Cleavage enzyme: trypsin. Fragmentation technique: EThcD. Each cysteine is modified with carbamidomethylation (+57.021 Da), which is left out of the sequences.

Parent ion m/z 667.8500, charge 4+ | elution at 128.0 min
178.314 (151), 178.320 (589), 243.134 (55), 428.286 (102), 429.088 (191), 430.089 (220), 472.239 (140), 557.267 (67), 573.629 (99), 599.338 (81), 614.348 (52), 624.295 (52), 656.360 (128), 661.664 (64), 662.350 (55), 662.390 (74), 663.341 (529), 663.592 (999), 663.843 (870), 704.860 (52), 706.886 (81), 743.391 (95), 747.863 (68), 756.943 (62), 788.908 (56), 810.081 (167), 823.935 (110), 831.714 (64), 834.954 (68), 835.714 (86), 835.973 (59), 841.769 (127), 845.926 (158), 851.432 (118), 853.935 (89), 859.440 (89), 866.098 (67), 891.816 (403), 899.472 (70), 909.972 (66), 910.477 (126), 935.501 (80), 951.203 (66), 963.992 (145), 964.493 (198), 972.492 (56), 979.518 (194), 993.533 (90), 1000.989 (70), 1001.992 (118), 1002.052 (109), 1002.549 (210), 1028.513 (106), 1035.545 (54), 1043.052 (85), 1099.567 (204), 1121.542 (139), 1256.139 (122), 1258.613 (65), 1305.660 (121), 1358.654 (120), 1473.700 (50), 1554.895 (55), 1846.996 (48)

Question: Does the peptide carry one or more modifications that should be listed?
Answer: No reportable modification.

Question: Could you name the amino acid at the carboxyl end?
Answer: Arginine, written R.

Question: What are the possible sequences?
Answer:
* ELPDEHLKDYTNVIIEEADRLR	90%

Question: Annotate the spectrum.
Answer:
m/z 243.13: b2
m/z 428.29: z3
m/z 472.24: c4
m/z 599.34: z10++
m/z 614.35: z5
m/z 656.36: z11++
m/z 663.34: parent-H2O++++
m/z 663.59: parent-NH3++++
m/z 663.84: parent-NH3++++ isotope
m/z 706.89: z12++
m/z 743.39: z6
m/z 841.77: z21+++
m/z 845.93: z14++
m/z 853.94: y14++
m/z 899.47: c15++
m/z 909.97: z15++
m/z 910.48: z15++ isotope
m/z 963.99: c16++
m/z 964.49: c16++ isotope
m/z 979.52: c8
m/z 1028.51: c17++
m/z 1043.05: y17++
m/z 1099.57: z18++
m/z 1121.54: c19++
m/z 1256.14: c21++
m/z 1358.65: c11

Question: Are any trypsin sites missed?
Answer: 2, C-terminal to K8 and R20.

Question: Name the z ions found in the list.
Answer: z3, z5, z6, z10, z11, z12, z14, z15, z18 and z21.